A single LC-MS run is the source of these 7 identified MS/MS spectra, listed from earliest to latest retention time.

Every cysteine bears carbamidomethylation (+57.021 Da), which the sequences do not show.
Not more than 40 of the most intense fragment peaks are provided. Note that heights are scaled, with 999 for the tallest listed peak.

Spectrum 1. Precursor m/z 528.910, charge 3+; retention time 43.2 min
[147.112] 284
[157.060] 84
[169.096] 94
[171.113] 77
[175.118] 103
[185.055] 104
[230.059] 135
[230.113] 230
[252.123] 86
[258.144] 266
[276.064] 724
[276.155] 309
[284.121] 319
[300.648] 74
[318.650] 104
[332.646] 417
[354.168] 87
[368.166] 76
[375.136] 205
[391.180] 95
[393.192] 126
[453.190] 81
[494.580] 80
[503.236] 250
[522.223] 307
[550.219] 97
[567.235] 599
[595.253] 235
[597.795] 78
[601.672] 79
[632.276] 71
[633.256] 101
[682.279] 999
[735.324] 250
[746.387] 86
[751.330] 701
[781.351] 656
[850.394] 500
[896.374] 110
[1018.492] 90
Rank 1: M[Oxidation]PAHNPAVTQMDEK
Match probability: 99%
Elemental formula: C65H105N19O23S2 | Calculated mass: 1583.7072 Da | Protein match: Scaffold protein Nfu/NifU N-terminal domain-containing protein (B9G79_17365, A0A1Z3NCK2)
Fragment assignments:
y1+	147.112
int(PA)	169.096
int(AV)	171.113
int(TQ)	230.113
y2-H2O+	258.144
y2+	276.155
b5++	284.121
b6++	332.646
b7++	368.166
int(QMD)	375.136
y3+	391.180
b4+	453.190
b5-CH4SO+	503.236
y4+	522.223
b5+	567.235
y5-H2O+	632.276
y5-NH3+	633.256
b7+	735.324
y6+	751.330
y7+	850.394
y9+	1018.492

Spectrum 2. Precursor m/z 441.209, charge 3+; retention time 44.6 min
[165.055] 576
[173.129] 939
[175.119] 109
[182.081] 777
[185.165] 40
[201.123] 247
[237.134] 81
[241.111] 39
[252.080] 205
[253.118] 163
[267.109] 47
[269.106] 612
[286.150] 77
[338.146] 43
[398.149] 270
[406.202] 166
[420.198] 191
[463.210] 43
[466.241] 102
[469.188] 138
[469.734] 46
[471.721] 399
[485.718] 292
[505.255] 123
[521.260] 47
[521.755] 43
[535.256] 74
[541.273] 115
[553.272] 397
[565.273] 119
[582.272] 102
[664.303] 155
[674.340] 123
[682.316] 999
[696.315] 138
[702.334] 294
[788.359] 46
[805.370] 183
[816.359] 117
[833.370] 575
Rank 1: MHEALNHHVAY
Match probability: 99%
Elemental formula: C58H84N18O16S | Calculated mass: 1320.6033 Da | Protein match: Molybdopterin oxidoreductase (B9G79_10815, A0A1Z3N9B4)
Fragment assignments:
y1+	182.081
a2+	241.111
y2+	253.118
b2+	269.106
int(HEA)	338.146
b3+	398.149
b4+	469.188
b8++	485.718
b9++	535.256
b5+	582.272
b6+	696.315
b7-NH3+	816.359
b7+	833.370

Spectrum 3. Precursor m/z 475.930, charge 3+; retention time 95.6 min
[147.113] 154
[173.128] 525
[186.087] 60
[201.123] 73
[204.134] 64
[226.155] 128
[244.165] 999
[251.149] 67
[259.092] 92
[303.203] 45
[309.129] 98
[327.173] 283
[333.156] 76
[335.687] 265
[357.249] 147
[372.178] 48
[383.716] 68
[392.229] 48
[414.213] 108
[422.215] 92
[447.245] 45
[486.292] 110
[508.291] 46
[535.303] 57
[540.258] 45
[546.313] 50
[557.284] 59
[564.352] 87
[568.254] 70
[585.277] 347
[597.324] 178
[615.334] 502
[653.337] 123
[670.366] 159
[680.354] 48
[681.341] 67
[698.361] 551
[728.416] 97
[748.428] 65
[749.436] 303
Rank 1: YLHGNLLEELPK
Match probability: 99%
Elemental formula: C66H104N16O19 | Calculated mass: 1424.7664 Da
Fragment assignments:
y1+	147.113
y2-H2O+	226.155
y2+	244.165
int(LH)	251.149
int(EE)	259.092
int(HGN)	309.129
y3+	357.249
int(LEE)	372.178
b3+	414.213
int(LHGN)	422.215
y4+	486.292
a5+	557.284
b5-NH3+	568.254
b5+	585.277
y5-H2O+	597.324
y5+	615.334
a6+	670.366
b6-H2O+	680.354
b6-NH3+	681.341
b6+	698.361
y6+	728.416

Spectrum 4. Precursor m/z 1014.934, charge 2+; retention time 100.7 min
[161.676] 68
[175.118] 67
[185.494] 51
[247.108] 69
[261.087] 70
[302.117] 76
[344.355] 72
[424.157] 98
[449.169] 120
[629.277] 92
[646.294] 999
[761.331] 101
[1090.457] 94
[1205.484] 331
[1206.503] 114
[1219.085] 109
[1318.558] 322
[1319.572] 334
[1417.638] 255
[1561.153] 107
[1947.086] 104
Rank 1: TSMEYVLDNSQDPQMDR
Match probability: 99%
Elemental formula: C82H129N23O33S2 | Calculated mass: 2027.8565 Da | Protein match: Serine/threonine protein phosphatase (B9G79_06100, A0A1Z3N6S9)
Fragment assignments:
y1+	175.118
b3-H2O+	302.117
b4+	449.169
y5-NH3+	629.277
y5+	646.294
y6+	761.331
y9+	1090.457
y10+	1205.484
y11+	1318.558
y11+ isotope	1319.572
y12+	1417.638

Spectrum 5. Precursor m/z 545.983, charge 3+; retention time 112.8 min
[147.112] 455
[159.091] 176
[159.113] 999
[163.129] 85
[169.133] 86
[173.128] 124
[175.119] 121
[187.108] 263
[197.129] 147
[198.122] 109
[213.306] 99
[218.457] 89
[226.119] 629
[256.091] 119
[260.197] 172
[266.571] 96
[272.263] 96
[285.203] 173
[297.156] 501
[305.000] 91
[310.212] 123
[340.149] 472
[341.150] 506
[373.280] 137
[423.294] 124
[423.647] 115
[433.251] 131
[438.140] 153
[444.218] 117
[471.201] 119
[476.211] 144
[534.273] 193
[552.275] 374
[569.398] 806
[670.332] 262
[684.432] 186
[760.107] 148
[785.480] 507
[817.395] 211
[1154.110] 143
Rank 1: SVPQAPASLTDPVILK
Match probability: 90%
Elemental formula: C74H126N18O23 | Calculated mass: 1634.9243 Da | Protein match: Uncharacterized protein (Bd0274, Q6MR27)
Fragment assignments:
y1+	147.112
a2+	159.113
b2+	187.108
y2+	260.197
y5++	285.203
int(PQA)	297.156
int(PVI)	310.212
y3+	373.280
int(PVIL)	423.294
int(PQAPAS)	552.275
y5+	569.398
y6+	684.432
y7+	785.480

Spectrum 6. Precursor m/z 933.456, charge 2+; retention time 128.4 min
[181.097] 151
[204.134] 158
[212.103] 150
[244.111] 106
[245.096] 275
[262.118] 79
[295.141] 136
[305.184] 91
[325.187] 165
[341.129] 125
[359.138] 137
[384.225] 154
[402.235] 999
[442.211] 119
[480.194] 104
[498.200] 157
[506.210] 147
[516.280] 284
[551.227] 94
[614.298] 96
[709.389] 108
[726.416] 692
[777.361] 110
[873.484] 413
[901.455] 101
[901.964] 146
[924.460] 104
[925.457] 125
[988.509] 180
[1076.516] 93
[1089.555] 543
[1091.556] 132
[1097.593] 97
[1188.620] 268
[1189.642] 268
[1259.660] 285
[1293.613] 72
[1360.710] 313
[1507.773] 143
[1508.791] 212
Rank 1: M[Oxidation]PNFTAVTDFPLNPTGK
Match probability: 99%
Elemental formula: C84H128N20O26S | Calculated mass: 1864.9029 Da | Protein match: EF-hand domain-containing protein (B9G79_05675, A0A1Z3N6J7)
Fragment assignments:
b2-CH4SO+	181.097
y2+	204.134
int(PN)	212.103
b2+	245.096
int(NF)	262.118
b3-CH4SO+	295.141
y3+	305.184
int(PLN)	325.187
b3-H2O+	341.129
b3+	359.138
y4-H2O+	384.225
y4+	402.235
b4-CH4SO+	442.211
b4+	506.210
y5+	516.280
y7-NH3+	709.389
y7+	726.416
b7+	777.361
y8+	873.484
prec-CH4SO++	901.455
prec-CH4SO++ isotope	901.964
prec-H2O++	924.460
y9+	988.509
y10+	1089.555
y11+	1188.620
y12+	1259.660
y13+	1360.710
y14+	1507.773

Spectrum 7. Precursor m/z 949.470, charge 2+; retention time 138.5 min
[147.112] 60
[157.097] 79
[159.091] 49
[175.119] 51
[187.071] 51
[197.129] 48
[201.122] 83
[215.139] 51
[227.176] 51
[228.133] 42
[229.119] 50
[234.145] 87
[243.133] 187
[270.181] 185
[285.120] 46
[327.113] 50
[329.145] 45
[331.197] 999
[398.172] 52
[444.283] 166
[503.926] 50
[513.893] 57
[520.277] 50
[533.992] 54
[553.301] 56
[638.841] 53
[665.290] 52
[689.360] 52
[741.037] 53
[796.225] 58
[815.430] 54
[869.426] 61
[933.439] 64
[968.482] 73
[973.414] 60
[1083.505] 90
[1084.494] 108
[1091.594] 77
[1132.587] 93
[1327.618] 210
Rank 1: GVLETAMLDVM[Oxidation]YDIPSK
Match probability: 99%
Elemental formula: C83H136N18O28S2 | Calculated mass: 1896.9213 Da | Protein match: ATP-dependent Clp protease ATP-binding subunit ClpX (clpX, Q6MH12)
Fragment assignments:
y1+	147.112
b2+	157.097
int(LD-CO)	201.122
int(LE-CO)	215.139
int(LD)	229.119
y2+	234.145
int(LE)	243.133
b3+	270.181
y3+	331.197
y4+	444.283
b6-H2O+	553.301
b8+	815.430
y8+	968.482
y9+	1083.505
y10-CH4SO+	1132.587
y11+	1327.618

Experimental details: Peptides were produced with trypsin as the protease. Fragmentation | HCD.